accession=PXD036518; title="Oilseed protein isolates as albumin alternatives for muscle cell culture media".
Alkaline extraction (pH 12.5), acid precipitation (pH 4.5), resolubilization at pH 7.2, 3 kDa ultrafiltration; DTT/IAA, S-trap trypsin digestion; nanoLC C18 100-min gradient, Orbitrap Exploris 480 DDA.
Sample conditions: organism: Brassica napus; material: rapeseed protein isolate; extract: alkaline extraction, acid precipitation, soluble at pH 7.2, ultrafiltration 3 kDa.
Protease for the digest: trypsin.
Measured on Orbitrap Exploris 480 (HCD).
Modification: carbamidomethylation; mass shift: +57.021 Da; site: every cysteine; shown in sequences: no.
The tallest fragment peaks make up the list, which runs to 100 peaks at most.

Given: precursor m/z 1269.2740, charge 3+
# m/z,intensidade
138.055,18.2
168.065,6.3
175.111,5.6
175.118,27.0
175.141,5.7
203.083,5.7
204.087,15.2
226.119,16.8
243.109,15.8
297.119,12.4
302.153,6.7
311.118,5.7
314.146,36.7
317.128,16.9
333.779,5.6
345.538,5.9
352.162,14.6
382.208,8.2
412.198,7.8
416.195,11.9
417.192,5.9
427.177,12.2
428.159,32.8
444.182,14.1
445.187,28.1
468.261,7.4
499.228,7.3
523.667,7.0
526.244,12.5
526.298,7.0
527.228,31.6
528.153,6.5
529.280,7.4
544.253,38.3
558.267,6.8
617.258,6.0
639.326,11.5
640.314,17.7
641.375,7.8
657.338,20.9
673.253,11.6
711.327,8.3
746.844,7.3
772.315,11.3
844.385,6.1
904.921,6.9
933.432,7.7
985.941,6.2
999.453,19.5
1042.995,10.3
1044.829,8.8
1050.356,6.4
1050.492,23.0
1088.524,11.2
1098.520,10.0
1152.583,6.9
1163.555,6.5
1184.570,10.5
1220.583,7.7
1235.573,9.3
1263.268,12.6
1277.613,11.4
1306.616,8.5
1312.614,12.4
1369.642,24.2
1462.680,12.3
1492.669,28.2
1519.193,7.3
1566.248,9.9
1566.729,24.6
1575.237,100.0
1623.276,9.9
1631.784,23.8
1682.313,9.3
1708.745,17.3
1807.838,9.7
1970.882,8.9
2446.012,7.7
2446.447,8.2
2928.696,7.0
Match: QNAMVLPQWNANANAVLYVTDGEAHVQVVNDN[Ammonia-loss]GDR (confidence 70%) or another sequence or form (confidence 30%)
Observed mass: 3804.800 Da
Ion assignments: y(1)+ 175.118; y(4)+ 444.182; y(6)+ 673.253; y(7)+ 772.315; y(9)+ 999.453; y(10)+ 1098.520; y(11)+ 1235.573; y(12)+ 1306.616; y(14)+ 1492.669; y(14)++ 746.844; y(16)+ 1708.745; y(17)+ 1807.838; y(18)+ 1970.882; y(18)++ 985.941; y(22)++ 1184.570; y(25)++ 1312.614; y(26)++ 1369.642; y(27)++ 1462.680; y(29)++ 1575.237; y(30)++ 1631.784; b(2)+ 243.109; b(3)+ 314.146; b(4)+ 445.187; b(5)+ 544.253; b(6)+ 657.338; y(29)-H2O++ 1566.248; y(29)-NH3++ 1566.729; y(30)-NH3++ 1623.276; b(3)-NH3+ 297.119; b(4)-H2O+ 427.177; b(4)-NH3+ 428.159; b(5)-H2O+ 526.244; b(5)-NH3+ 527.228; b(6)-H2O+ 639.326; b(6)-NH3+ 640.314; a(4)+ 417.192; prec-H2O+++ 1263.268; internal AM 203.083; internal PQ 226.119; internal AMV 302.153; internal NAM 317.128; internal PQW 412.198; internal NAMV 416.195